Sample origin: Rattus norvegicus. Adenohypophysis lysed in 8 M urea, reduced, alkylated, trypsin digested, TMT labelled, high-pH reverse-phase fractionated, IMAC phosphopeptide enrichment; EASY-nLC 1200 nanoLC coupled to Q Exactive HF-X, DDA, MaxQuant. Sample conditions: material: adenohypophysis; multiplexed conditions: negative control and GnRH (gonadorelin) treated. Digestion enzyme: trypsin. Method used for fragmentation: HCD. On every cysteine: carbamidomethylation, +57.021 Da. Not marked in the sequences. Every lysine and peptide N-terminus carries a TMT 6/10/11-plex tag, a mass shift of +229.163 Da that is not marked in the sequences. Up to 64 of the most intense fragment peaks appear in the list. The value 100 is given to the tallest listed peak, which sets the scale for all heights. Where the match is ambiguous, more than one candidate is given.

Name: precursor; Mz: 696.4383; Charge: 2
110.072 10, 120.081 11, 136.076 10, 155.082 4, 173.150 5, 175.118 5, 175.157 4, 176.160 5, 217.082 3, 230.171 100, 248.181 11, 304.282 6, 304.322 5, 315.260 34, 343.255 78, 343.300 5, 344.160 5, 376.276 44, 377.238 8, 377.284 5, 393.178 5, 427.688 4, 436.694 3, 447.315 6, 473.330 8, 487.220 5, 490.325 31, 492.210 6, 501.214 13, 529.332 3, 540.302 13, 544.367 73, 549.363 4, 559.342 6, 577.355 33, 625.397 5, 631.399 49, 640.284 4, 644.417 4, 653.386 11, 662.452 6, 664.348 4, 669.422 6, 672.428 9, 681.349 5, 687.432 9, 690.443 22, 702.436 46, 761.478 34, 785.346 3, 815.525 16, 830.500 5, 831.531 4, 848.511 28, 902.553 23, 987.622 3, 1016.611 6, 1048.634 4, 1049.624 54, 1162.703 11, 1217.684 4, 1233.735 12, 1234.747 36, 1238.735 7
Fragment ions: 376.276: y1+, 447.315: y2+, 544.367: y3+, 631.399: y4+, 702.436: y5+, 815.525: y6+, 902.553: y7+, 1049.624: y8+, 343.255: b1+, 490.325: b2+, 577.355: b3+, 690.443: b4+, 761.478: b5+, 848.511: b6+, 1016.611: b8+, 559.342: b3-H2O+, 672.428: b4-H2O+, 830.500: b6-H2O+, 315.260: a1+, 549.363: a3+, 687.432: precursor-H2O++, 120.081: imm(F), 230.171: intact tag
Shortlist:
1. IFSIASPAK (firm, 99%)
Chemical formula: C60[13C]8H112N12[15N]2O16
Explained intensity: 72%
Bonds covered: 8 of 8
From protein: Endoribonuclease LACTB2 (Lactb2, Q561R9)
Organism: Rattus norvegicus
Observed mass: 1390.862 Da
Residues the ladder does not order: none